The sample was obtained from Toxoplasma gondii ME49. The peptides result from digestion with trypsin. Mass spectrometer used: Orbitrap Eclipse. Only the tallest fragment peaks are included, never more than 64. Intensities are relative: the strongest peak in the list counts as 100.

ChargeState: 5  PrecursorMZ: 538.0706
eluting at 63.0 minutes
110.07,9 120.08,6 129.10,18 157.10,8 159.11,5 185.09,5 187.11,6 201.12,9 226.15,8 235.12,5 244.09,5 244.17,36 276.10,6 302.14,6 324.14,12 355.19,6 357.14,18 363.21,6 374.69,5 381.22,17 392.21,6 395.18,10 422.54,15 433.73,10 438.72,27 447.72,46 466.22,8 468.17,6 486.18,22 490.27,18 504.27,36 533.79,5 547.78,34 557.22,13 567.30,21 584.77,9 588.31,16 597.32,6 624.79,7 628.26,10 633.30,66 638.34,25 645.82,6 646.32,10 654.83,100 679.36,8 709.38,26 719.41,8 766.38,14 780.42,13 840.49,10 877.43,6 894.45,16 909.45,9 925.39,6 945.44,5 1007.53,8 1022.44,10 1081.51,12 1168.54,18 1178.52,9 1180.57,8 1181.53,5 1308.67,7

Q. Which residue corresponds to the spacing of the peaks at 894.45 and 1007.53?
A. A residue mass of 113.08, that of leucine or isoleucine (L/I), matches the observed gap of 113.08.

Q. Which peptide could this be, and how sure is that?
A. KGALGDHSQISVDIPSGDEAAAWHPK
Match confidence: very high

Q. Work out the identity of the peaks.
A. 110.07 (H immonium), 120.08 (b3-H2O++), 129.10 (y1-H2O), 157.10 (int(PS-CO)), 159.11 (int(SV-CO)), 185.09 (int(PS)), 187.11 (int(SV)), 201.12 (int(IS)), 226.15 (y2-H2O), 235.12 (int(HP)), 244.17 (y2), 302.14 (int(SVD)), 324.14 (int(WH)), 355.19 (y6++), 357.14 (int(PSGD)), 363.21 (y3-H2O), 374.69 (b8-H2O++), 381.22 (y3), 395.18 (int(AWH)), 422.54 (y12+++), 438.72 (b9-H2O++), 447.72 (b9++), 466.22 (int(AAWH)), 486.18 (int(PSGDE)), 504.27 (b10++), 547.78 (b11++), 557.22 (int(PSGDEA)), 567.30 (y4), 584.77 (y11++), 588.31 (b12-H2O++), 597.32 (b12++), 633.30 (y12++), 638.34 (y5), 645.82 (b13-H2O++), 646.32 (b13-NH3++), 654.83 (b13++), 679.36 (b7), 709.38 (y6), 766.38 (b8), 780.42 (y7), 894.45 (b9), 909.45 (y8), 945.44 (b19-NH3++), 1007.53 (b10), 1081.51 (y10), 1168.54 (y11)

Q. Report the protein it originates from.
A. Uncharacterized protein (TGME49_250820, A0A125YIE5), residues 334 to 359.

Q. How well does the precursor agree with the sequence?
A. The error is +0.7 ppm, given a calculated m/z of 538.0702.